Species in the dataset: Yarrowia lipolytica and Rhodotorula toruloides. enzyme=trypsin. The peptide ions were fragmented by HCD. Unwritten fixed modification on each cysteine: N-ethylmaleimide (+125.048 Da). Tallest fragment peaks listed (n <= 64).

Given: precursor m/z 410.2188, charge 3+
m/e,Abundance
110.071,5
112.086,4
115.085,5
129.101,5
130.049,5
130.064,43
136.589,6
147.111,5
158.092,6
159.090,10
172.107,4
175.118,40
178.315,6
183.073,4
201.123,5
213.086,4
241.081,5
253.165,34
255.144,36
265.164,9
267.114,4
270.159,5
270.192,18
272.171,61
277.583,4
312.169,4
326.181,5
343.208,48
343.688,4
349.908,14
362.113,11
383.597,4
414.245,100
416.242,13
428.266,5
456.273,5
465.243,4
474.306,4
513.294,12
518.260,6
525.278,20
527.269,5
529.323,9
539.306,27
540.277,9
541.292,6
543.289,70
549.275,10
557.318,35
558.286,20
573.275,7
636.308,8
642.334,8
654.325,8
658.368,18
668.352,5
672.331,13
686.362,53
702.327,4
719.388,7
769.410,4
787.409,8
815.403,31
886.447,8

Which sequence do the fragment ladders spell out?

Converting the precursor at m/z 410.2188 (3+) to neutral mass gives 1227.635 Da.

y ions: C-terminus first, starting mass water plus a proton (19.018):
y1 175.118: +156.100 = R
y2 272.171: +97.053 = P
y3 343.208: +71.037 = A
y4 414.245: +71.037 = A
y5 543.289: +129.044 = E
y6 672.331: +129.042 = E
Subtracting the last y ion from MH+: 556.31 = a gap (residues unknown)

Start at 1.007 (a proton) and follow the b series from the N-terminus:
b2 270.192: +269.185 = perhaps L/I + R (order unknown)
b3 456.273: +186.081 = W
b4 557.318: +101.045 = T
b5 686.362: +129.044 = E
b6 815.403: +129.041 = E
b7 886.447: +71.044 = A
Going from the last b ion to the whole peptide (MH+ minus water): 324.18 = a gap (residues unknown)

Result: <gap 269.185>WTEEAAPR, incomplete where a mass is shown.

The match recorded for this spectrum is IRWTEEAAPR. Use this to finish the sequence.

269.185 Da is IR, whose residues add up to 269.185.
Total: 1227.636 Da calculated, 1227.635 Da from the precursor.

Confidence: 99%
Assignments:
m/z 112.09: R-NH3 immonium
m/z 136.59: y(2)^2
m/z 158.09: y(1)-NH3
m/z 159.09: W immonium
m/z 172.11: y(3)^2
m/z 175.12: y(1)
m/z 253.17: b(2)-NH3
m/z 255.14: y(2)-NH3
m/z 270.16: b(4)-H2O^2
m/z 270.19: b(2)
m/z 272.17: y(2)
m/z 326.18: y(3)-NH3
m/z 343.21: y(3)
m/z 343.69: b(5)^2
m/z 414.25: y(4)
m/z 456.27: b(3)
m/z 525.28: y(5)-H2O
m/z 529.32: a(4)
m/z 539.31: b(4)-H2O
m/z 543.29: y(5)
m/z 549.28: y(9)-H2O^2
m/z 557.32: b(4)
m/z 558.29: y(9)^2
m/z 573.28: int. RWTE
m/z 654.33: y(6)-H2O
m/z 658.37: a(5)
m/z 668.35: b(5)-H2O
m/z 672.33: y(6)
m/z 686.36: b(5)
m/z 787.41: a(6)
m/z 815.40: b(6)
m/z 886.45: b(7)